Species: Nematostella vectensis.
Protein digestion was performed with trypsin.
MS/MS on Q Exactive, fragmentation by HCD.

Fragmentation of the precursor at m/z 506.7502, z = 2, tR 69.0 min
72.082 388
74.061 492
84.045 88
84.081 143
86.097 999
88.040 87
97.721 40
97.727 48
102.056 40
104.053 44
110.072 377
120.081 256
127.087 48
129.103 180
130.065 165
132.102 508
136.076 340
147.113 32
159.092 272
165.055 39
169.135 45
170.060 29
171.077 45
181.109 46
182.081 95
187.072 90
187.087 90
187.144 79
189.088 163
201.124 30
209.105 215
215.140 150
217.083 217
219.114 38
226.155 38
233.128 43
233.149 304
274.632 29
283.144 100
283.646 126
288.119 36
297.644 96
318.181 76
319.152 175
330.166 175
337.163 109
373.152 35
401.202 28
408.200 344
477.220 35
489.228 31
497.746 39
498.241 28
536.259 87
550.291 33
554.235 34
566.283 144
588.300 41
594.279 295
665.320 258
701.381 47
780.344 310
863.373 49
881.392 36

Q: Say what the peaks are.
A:
y1: 132.102
y2: 233.149
b2: 209.105
b3: 337.163
b4: 408.200
b5: 594.279
b5(2+): 297.644
b6: 665.320
b7: 780.344
b8: 881.392
y2-H2O: 215.140
y3-H2O: 330.166
y4-H2O: 401.202
b3-H2O: 319.152
a2: 181.109
a5: 566.283
parent-H2O(2+): 497.746
internal AD: 187.072
internal DT-CO: 189.088
internal DT: 217.083
internal ADT: 288.119
internal WAD: 373.152
immonium T: 74.061
immonium Q-NH3: 84.045
immonium L/I: 86.097
immonium D: 88.040
immonium H: 110.072
immonium W: 159.092

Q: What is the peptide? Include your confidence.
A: HAQAWADTL
P(correct): 0.99
Next best: none in contention